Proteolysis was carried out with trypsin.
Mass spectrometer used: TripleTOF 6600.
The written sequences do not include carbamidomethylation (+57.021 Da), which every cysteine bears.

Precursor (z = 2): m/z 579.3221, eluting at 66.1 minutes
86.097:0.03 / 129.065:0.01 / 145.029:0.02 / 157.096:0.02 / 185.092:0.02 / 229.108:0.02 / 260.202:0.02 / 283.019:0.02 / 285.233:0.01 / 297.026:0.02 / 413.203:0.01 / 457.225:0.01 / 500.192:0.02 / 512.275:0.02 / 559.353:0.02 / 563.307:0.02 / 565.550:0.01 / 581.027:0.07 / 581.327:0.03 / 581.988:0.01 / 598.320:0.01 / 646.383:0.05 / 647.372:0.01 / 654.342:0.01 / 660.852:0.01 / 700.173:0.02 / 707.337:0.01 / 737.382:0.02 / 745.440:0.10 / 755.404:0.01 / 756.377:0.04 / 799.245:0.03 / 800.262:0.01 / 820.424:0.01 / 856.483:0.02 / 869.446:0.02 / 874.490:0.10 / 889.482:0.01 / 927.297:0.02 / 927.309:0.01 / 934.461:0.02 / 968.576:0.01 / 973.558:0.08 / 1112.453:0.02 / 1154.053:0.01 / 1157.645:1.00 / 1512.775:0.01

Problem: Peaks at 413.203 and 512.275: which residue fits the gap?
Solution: Subtraction gives 99.072, which matches the residue mass of valine (V) (99.068).

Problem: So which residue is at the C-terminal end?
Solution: The residue is lysine (K).

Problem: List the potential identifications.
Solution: {"SPVEVSADILK": 0.99}

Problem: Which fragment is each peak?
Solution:
86.097	imm(L/I)
157.096	a2
185.092	b2
260.202	y2
413.203	b4
512.275	b5
559.353	y5
646.383	y6
745.440	y7
856.483	y8-H2O
874.490	y8
973.558	y9
1157.645	precursor

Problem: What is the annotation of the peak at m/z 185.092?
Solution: Assignment for m/z 185.092: b2, i.e. the first 2 residues (SP), charge 1+.

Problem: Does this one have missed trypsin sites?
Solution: It has none.

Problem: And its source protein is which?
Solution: Chaperone protein HscA homolog (hscA, Q3K7A9), residues 125 to 135.

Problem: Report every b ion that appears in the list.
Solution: b2, b4 and b5.